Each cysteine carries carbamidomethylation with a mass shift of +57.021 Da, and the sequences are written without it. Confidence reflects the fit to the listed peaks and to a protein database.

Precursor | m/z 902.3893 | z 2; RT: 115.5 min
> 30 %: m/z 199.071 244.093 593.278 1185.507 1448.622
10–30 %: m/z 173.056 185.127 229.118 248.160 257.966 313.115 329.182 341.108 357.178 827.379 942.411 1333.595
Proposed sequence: N[Deamidated]GALDFGWDSFSEETK - almost certain, 98%
Modified residues: deamidation on N1 | Calculated monoisotopic mass: 1802.7635 Da | Mass error: +0.3 ppm | Matched intensity: 70% | Bond coverage: 8 of 15 | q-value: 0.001 | Protein match: Fucoxanthin chlorophyll a/c protein 5 (Lhcf5, B8CEV5) | Protein positions: 148-163 | Measured neutral mass: 1802.764 Da | Order not fixed by the main ion series: N1-G2, D5-F6, G7-W8, S10-F11, S12-E14, T15-K16
Assigned peaks:
m/z 173.056: b(2)
m/z 185.127: int. AL
m/z 229.118: int. LD
m/z 244.093: b(3)
m/z 248.160: y(2)
m/z 329.182: a(4)
m/z 357.178: b(4)
m/z 593.278: y(5)
m/z 827.379: y(7)
m/z 942.411: y(8)
m/z 1185.507: y(10)

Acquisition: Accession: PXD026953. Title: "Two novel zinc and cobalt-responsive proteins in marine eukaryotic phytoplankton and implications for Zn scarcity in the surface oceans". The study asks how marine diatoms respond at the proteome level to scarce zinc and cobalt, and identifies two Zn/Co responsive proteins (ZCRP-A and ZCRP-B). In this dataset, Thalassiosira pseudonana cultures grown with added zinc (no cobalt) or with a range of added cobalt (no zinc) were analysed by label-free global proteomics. The sample: organism: Thalassiosira pseudonana; strain: CCMP1335; material: whole cells; treatment: cobalt added (no zinc); time: log phase; medium: EDTA-buffered trace metal seawater medium. The peptides result from digestion with trypsin. The instrument used was Q Exactive.